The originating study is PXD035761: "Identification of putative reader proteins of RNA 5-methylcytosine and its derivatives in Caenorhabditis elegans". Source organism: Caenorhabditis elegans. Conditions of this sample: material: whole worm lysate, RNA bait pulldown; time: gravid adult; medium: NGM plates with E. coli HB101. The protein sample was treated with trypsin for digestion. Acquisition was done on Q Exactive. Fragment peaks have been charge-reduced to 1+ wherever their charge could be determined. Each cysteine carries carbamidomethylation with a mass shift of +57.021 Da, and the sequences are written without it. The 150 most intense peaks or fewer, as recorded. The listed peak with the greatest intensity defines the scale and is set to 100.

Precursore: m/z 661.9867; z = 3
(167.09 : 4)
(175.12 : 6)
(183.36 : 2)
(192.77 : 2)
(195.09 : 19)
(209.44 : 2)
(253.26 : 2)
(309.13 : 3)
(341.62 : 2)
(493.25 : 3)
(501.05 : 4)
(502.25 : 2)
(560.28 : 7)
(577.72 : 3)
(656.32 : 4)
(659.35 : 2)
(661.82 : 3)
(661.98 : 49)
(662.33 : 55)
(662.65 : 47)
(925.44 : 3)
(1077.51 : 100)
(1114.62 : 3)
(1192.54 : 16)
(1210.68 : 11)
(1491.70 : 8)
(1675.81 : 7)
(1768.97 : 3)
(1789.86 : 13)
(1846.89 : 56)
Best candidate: HGNALWLN[Deamidated]ERECSIQR
Assignment confidence: 0.75
Alternative assignments: HGNALWLNERECSIQ[Deamidated]R, 0.10
Localization is not certain.
Protein match: Propionyl-CoA carboxylase alpha chain, mitochondrial (pcca-1, Q19842)
Position in protein: 265-280
Precursor neutral mass: 1982.938 Da
Ion assignments, assuming the first: 167.09 = a2 | 175.12 = y1 | 195.09 = b2 | 309.13 = b3 | 493.25 = b5 | 661.98 = parent+++ | 1077.51 = y8 | 1192.54 = y9 | 1491.70 = y11 | 1675.81 = y13 | 1789.86 = y14 | 1846.89 = y15